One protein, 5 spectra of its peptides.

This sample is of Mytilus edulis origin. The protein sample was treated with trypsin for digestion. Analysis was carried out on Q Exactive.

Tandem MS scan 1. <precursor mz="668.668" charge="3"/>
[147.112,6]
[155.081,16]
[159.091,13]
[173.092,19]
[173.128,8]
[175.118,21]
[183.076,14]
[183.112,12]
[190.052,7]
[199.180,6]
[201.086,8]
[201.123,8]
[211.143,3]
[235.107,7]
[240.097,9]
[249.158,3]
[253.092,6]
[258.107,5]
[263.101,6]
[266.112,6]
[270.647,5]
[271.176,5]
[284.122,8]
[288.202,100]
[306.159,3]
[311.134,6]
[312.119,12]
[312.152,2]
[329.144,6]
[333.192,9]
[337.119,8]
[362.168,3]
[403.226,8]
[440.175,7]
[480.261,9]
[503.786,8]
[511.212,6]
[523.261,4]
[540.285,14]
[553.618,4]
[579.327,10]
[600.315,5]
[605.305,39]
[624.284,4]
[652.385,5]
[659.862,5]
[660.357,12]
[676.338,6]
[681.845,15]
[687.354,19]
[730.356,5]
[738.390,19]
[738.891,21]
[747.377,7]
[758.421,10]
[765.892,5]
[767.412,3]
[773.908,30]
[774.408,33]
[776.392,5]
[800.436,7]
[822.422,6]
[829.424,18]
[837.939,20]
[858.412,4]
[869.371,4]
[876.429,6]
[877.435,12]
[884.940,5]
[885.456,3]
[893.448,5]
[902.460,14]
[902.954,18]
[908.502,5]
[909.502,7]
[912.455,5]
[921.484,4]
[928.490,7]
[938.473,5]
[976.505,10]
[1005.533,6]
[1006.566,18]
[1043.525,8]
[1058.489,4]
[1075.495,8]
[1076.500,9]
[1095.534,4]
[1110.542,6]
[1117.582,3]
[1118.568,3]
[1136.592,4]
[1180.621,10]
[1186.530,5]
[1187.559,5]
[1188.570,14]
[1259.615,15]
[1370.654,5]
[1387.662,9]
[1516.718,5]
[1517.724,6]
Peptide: EAEQALYRDQLFHDLR 99%
Peak labels: y2 288.202 | y12^2+i 774.408 | y12^2 773.908 | y1 175.118 | y11^2+i 738.891 | y13^2 837.939 | y11^2 738.390 | a2 173.092 | y5 687.354 | y13-NH3^2 829.424 | y14^2+i 902.954 | y10^2 681.845 | y4 540.285 | y14^2 902.460 | b2-H2O 183.076 | b3-H2O 312.119 | internal-EQ-H2O 240.097 | b9 1076.500 | y3 403.226 | b2 201.086 | y8 1043.525 | y6 800.436 | y7 928.490 | b4-H2O 440.175 | b5-H2O 511.212 | internal-AEQ-H2O 311.134 | internal-AEQ 329.144 | internal-HD 253.092 | internal-EQ 258.107 | y14-H2O^2 893.448 | y4^2 270.647 | y9^2 600.315 | y2-NH3 271.176 | b10-H2O 1186.530 | y4-NH3 523.261 | b9-H2O 1058.489

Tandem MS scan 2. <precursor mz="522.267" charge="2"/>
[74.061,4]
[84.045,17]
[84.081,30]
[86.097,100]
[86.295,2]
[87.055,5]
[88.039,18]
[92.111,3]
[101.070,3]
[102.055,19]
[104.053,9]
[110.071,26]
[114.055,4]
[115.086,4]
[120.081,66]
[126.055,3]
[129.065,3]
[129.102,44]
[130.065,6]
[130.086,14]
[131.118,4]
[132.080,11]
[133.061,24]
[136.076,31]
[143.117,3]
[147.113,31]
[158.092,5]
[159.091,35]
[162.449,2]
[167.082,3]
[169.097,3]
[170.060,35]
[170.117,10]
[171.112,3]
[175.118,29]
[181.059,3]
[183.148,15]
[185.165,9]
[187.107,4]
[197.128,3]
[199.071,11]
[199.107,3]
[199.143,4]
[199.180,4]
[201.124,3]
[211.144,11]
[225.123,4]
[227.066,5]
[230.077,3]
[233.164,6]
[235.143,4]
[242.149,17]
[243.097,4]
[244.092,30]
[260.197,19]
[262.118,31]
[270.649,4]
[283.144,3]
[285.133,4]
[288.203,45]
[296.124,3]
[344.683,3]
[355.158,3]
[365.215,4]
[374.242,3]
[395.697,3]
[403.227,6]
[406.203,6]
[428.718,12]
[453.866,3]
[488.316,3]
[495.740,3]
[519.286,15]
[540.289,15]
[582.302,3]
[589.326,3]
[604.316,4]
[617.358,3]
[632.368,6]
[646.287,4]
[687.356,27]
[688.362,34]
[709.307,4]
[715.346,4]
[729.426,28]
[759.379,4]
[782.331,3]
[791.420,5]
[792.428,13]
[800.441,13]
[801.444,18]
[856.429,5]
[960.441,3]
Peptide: DQLFHDLR 99%
Peak labels: imm. L/I 86.097 | imm. F 120.081 | y2 288.203 | b2 244.092 | y1 175.118 | y5 687.356 | imm. H 110.071 | a1 88.039 | imm. Q-NH3 84.045 | y4 540.289 | y6 800.441 | y3 403.227 | b2-NH3 227.066 | y1-NH3 158.092 | y4^2 270.649 | imm. Q 101.070

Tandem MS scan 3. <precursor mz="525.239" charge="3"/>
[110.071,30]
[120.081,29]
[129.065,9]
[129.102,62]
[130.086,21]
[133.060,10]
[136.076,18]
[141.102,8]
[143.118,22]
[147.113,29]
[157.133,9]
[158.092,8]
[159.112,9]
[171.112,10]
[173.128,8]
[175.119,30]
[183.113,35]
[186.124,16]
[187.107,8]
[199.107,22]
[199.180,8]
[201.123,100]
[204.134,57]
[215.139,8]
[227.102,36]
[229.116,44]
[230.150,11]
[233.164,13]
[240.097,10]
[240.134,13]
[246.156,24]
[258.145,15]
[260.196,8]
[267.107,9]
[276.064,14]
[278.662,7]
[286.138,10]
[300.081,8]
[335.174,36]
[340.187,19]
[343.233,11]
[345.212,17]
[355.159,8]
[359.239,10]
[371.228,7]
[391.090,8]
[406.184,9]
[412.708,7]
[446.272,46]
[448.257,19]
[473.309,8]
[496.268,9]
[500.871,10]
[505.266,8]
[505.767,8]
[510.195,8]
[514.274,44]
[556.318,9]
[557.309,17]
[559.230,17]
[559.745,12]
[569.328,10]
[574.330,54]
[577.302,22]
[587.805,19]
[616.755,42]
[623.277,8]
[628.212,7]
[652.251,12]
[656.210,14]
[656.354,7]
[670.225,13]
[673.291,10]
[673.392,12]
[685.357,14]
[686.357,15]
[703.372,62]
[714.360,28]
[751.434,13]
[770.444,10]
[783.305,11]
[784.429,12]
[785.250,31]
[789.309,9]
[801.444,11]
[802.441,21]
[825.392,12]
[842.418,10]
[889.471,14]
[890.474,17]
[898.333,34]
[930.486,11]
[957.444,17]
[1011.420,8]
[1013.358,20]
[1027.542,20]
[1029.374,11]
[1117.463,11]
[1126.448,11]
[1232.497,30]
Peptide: LDIDC[+57.0215]DQHELMGK 99%
Peak labels: a2 201.123 | y1-H2O 129.102 | y2 204.134 | b2 229.116 | y10^2 616.755 | y3 335.174 | imm. H 110.071 | y10 1232.497 | y1 147.113 | y6 714.360 | y5 577.302 | y1-NH3 130.086 | y4 448.257 | y8 957.444 | y2-H2O 186.124 | y7-NH3 825.392 | b9 1126.448 | y11^2 673.291 | y7 842.418 | y2-NH3 187.107 | internal-DC[+57.0215]D 391.090 | internal-DQHE 510.195 | y7-H2O^2 412.708
Probable second peptide in the scan: TKLPELSVEQSIAR (3+, m/z 524.30): y1 175.119 | b2 230.150 | y2 246.156 | b3 343.233 | y3 359.239 | y4 446.272 | b5 569.328 | y5 574.330 | y6 703.372 | y7 802.441 | y8 889.471

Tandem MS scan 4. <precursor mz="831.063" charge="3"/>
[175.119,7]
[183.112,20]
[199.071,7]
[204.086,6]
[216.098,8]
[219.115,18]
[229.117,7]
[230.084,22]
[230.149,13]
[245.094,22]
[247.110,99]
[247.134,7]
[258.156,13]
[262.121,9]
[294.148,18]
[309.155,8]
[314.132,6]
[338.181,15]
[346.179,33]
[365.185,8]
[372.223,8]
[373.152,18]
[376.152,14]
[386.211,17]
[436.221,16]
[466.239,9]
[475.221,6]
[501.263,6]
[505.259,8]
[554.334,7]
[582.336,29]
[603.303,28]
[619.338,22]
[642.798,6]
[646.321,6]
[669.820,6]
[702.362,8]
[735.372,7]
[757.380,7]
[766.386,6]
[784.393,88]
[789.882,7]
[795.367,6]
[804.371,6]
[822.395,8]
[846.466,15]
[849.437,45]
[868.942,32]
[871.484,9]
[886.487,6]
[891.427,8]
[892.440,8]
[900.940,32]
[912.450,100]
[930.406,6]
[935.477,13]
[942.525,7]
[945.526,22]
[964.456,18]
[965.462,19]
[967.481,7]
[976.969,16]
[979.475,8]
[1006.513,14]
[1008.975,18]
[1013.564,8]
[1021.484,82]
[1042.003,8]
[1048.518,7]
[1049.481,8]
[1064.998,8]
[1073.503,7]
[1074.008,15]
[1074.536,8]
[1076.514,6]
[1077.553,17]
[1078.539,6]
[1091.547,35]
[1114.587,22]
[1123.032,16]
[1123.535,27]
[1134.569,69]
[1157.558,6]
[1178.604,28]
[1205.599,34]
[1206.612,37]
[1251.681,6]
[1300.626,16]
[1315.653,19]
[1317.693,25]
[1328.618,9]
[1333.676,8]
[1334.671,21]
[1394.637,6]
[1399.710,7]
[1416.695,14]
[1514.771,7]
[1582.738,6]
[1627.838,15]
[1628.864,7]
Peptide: VM[+15.9949]VESEPTDATHTAALSAVEAAM[+15.9949]K 99%
Peak labels: b2 247.110 | b3 346.179 | y18^2 900.940 | y18-CH4SO^2 868.942 | y12 1178.604 | y22^2+i 1123.535 | b2-CH4SO 183.112 | y19^2 965.462 | y13 1315.653 | y20^2 1008.975 | y2 294.148 | a2 219.115 | y11 1077.553 | y22^2 1123.032 | y4 436.221 | y21^2+i 1074.008 | internal-M[+15.9949]VE 376.152 | y14 1416.695 | y10 1006.513 | y2-CH4SO 230.149 | y9 935.477 | y9-CH4SO 871.484 | y11-CH4SO 1013.564 | y4-CH4SO 372.223 | y18-NH3^2 892.440 | y8 822.395 | y21-NH3^2 1064.998 | y3 365.185 | y21^2 1073.503 | y7 735.372 | y10-CH4SO 942.525 | b4 475.221 | internal-SEP 314.132 | y5-CH4SO 501.263 | y6-H2O 646.321

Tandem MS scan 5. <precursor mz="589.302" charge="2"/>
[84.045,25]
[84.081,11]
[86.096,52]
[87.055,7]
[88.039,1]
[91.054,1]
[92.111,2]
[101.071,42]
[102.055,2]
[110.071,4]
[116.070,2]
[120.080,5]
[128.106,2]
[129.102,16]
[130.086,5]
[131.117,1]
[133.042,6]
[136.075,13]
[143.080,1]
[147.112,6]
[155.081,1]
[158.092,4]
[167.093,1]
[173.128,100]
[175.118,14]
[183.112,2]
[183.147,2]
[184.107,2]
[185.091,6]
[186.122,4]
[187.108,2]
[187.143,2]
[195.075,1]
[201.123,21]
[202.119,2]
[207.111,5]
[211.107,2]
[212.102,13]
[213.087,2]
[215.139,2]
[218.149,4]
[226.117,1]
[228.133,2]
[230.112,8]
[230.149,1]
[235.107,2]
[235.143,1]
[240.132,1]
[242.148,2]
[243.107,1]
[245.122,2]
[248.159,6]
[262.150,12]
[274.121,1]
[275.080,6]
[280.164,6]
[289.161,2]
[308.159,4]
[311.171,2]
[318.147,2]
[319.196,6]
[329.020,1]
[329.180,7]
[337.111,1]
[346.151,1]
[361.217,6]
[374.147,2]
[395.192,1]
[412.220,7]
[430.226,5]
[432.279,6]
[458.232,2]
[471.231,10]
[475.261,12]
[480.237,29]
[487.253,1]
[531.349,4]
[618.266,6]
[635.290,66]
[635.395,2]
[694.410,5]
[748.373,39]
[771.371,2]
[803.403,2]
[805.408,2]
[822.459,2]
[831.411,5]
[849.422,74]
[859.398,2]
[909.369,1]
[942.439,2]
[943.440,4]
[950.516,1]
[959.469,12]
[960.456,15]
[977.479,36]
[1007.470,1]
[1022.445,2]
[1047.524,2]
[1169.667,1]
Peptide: SLQTIC[+57.0215]NVSR 99%
Peak labels: a2 173.128 | y7 849.422 | y5 635.290 | imm. L/I 86.096 | imm. Q 101.071 | y6 748.373 | y8 977.479 | y8-H2O^2 480.237 | imm. Q-NH3 84.045 | b2 201.123 | y8-NH3 960.456 | y1 175.118 | internal-QT-H2O 212.102 | y4 475.261 | y8-H2O 959.469 | y2 262.150 | internal-QT 230.112 | imm. N 87.055 | b4-H2O 412.220 | b3 329.180 | y3 361.217 | y5-NH3 618.266 | internal-C[+57.0215]N 275.080 | imm. C(cam) 133.042 | y7-H2O 831.411 | b4 430.226 | y1-NH3 158.092 | internal-C[+57.0215]NV 374.147 | internal-LQ 242.148 | internal-TI-CO 187.143 | y5^2 318.147 | y4-NH3 458.232 | b2-H2O 183.112 | y2-NH3 245.122 | internal-VS 187.108 | internal-TI 215.139 | internal-QT-CO 202.119 | b3-H2O 311.171 | internal-IC[+57.0215] 274.121
Probable second peptide in the scan: INQQYVIATK (2+, m/z 589.33): y1 147.112 | b2 228.133 | y2 248.159 | y3 319.196 | y4 432.279 | y5 531.349 | y6 694.410

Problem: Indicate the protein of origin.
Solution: Pyruvate kinase (MEDL_68275, A0A8S3VRA1).

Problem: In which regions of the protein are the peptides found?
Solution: LDIDCDQHELMGK (23-35), SLQTICNVSR (359-368), EAEQALYRDQLFHDLR (369-384), DQLFHDLR (377-384), VMVESEPTDATHTAALSAVEAAMK (385-408).

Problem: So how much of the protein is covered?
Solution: The peptides cover 63 of the 548 residues, i.e. 11%.